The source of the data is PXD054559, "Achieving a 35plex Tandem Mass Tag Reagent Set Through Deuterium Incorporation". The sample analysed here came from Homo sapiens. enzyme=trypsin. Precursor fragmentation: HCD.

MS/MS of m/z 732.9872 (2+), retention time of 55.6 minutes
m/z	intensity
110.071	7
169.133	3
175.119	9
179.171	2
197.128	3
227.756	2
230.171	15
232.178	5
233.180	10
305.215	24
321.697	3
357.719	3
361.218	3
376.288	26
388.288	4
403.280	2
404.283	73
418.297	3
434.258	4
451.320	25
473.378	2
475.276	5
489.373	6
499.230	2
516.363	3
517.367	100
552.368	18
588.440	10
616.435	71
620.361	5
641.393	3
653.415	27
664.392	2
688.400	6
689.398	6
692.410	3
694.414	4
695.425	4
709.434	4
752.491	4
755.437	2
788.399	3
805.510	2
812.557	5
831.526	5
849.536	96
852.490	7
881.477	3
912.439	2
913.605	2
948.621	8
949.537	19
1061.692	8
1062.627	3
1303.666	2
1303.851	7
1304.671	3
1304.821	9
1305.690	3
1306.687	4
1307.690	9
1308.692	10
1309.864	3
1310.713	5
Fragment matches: 451.320 -> y1 +K[TMTpro], 552.368 -> y2 +T, 653.415 -> y3 +T, 752.491 -> y4 +V, 849.536 -> y5 +P, 1061.692 -> y7 +LV, 404.283 -> b1 +[TMTpro]-V, 517.367 -> b2 +L, 616.435 -> b3 +V, 812.557 -> b5 +PV, 913.605 -> b6 +T, 831.526 -> y5-H2O, 376.288 -> a1, 489.373 -> a2, 588.440 -> a3, 169.133 -> VP-CO internal, 197.128 -> VP internal, 305.215 -> intact tag
Rank 1: [TMTpro]-VLVPVTTK[TMTpro]
Confidence: 0.99
Also possible: none found
Molecular formula: C56[13C]14H123N11[15N]4O17; Calculated mass: 1463.9572 Da; Precursor error: +1.8 ppm; Share of listed intensity explained: 69%; Source protein: Chaperone Ric-8B (RIC8B, Q9NVN3); Location: 79-86; Taxon: Homo sapiens; Neutral mass: 1463.960 Da